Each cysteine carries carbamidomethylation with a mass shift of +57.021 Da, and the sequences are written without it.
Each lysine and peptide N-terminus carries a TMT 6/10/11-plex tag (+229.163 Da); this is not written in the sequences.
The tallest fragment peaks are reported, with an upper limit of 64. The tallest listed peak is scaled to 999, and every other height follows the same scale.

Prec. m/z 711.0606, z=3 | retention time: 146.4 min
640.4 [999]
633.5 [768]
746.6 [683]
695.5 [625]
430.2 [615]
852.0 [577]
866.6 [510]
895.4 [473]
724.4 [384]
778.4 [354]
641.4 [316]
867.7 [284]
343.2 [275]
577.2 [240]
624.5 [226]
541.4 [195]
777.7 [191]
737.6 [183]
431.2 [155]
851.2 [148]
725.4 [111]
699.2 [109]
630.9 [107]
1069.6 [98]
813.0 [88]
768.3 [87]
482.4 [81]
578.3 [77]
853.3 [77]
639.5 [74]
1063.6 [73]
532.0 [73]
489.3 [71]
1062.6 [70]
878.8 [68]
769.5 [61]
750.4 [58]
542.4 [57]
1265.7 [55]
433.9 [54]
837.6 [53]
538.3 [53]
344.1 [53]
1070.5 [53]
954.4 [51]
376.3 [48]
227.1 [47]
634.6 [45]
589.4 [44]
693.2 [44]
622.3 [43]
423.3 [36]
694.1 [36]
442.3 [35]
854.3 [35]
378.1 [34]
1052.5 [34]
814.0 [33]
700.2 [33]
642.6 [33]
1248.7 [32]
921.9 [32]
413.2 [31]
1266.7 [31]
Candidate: LVVVPEPVDTEFFSPAR
Est. probability: 99%
Mods: only the fixed ones; Chemical formula: C97[13C]4H156N21[15N]O28; Monoisotopic mass: 2130.1564 Da; Backbone bonds with an ion: 11 of 16; Organism: Paratrimastix pyriformis; Residues the ladder does not order: L1-V2, P5-E6, S14-R17
Labelled peaks:
633.5  y11++
746.6  y13++
695.5  b11-H2O++
430.2  y4
866.6  b6
895.4  y16++ or b14++
724.4  y6
778.4  b12++
867.7  b6 isotope
343.2  y3 or b1
577.2  y5
624.5  y11-H2O++
541.4  b3
737.6  b5 or y13-H2O++
431.2  y4 isotope
725.4  y6 isotope
630.9  b10-H2O++
1069.6  y9
482.4  b7++
578.3  y5 isotope
853.3  y7
532.0  b8++
1062.6  b8
542.4  b3 isotope
1265.7  y11
1070.5  y9 isotope
954.4  y8
589.4  b9++
442.3  b2
854.3  y7 isotope
1052.5  y9-NH3
413.2  y4-NH3
1266.7  y11 isotope

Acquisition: Species: Paratrimastix pyriformis. The protease here was trypsin. Instrument: Orbitrap Fusion, CID. MS2 resolution: low (0.5 m/z tolerance).